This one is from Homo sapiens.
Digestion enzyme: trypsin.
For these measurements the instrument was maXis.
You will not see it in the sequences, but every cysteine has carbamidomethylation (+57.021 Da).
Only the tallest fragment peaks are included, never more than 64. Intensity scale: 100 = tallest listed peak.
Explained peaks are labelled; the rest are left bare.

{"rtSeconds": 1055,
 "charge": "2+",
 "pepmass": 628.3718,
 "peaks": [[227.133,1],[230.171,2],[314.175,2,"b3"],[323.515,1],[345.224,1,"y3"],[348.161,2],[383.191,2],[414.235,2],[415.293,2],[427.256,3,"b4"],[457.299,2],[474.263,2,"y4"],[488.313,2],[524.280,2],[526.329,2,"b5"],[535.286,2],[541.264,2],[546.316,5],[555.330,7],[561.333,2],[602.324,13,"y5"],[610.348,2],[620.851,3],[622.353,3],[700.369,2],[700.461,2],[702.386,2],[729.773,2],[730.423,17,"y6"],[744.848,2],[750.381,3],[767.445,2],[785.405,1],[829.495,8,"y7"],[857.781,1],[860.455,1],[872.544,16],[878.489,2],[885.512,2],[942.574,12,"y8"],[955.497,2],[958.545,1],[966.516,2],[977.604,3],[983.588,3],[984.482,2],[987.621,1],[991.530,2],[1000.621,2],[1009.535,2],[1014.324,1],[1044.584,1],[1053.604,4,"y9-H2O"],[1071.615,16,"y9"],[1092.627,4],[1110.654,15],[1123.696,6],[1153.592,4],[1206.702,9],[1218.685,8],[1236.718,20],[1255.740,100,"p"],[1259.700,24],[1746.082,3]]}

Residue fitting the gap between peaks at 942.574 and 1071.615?
Gap: 129.041 | Match: glutamate (E) | Residue mass: 129.043

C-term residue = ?
R, that is, arginine.

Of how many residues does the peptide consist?
The peptide has 11 residues.

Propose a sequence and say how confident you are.
ALELVKQEGLR
Match probability: 99%